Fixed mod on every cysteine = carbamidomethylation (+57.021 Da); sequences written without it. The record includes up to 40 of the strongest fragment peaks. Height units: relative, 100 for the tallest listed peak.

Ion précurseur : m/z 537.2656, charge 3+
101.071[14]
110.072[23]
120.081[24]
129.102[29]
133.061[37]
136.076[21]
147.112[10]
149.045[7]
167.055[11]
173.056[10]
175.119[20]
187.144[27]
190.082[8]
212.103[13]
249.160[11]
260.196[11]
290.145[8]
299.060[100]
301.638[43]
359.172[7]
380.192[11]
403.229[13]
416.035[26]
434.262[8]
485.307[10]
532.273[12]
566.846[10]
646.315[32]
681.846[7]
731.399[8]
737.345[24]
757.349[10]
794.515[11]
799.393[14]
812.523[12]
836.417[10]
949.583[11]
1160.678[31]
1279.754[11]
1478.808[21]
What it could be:
1. IEHIDEVQNEIDR	99%
Mods: none | Error: +0.4 ppm | Explained intensity: 24% | Cleavages seen: 8 of 12 | Observed mass: 1608.775 Da | Residues the ladder does not order: I1-H3, I4-E6
Assignments: imm Q = 101.071, imm H = 110.072, y_1 = 175.119, y_2 = 290.145, b_3 = 380.192, y_3 = 403.229, y_4 = 532.273, y_5 = 646.315, b_6 = 737.345, y_6-NH3 = 757.349, b_7 = 836.417

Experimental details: The sample originates from Xenopus laevis. Experimental condition: material: calvaria bone (frontoparietal); time: stage NF60 (metamorphic tadpole). Proteins were cut into peptides with trypsin. The experiment used Q Exactive HF-X as its mass spectrometer. Note that fragments of known charge are reported as if singly charged.